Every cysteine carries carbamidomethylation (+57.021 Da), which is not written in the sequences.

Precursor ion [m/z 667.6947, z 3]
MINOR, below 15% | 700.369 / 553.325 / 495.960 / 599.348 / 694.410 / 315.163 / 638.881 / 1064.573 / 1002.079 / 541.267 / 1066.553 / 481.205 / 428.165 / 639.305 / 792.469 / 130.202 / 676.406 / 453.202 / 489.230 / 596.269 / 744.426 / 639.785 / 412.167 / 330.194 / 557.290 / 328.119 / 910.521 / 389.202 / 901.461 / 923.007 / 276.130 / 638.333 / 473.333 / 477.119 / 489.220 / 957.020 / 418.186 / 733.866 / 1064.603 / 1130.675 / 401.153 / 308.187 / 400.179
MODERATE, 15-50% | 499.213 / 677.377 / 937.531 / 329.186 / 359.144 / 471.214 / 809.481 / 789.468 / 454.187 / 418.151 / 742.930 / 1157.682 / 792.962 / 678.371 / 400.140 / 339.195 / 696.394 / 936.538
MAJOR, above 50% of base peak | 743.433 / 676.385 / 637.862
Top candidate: ASDGSVPLPLQFLPLHPGR, 0.90
Theoretical neutral mass: 2000.0843 Da; Precursor error: -11.0 ppm; Matched intensity: 35%; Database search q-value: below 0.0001; Measured neutral mass: 2000.062 Da
Peak assignments:
ion	m/z
y(3)	329.186
b(5)-H2O	400.140
b(5)	418.151
b(6)-H2O	499.213
b(7)-H2O	596.269
PLQFL internal	599.348
y(11)++	637.862
y(6)	676.385
y(12)++	694.410
y(13)++	742.930
y(7)	789.468
y(14)++	792.469
y(8)	936.538
y(18)-NH3++	957.020
y(9)	1064.603

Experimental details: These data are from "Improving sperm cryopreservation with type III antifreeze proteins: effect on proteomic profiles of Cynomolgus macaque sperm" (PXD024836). The proteins were cleaved with trypsin. Spectrometer: timsTOF Pro.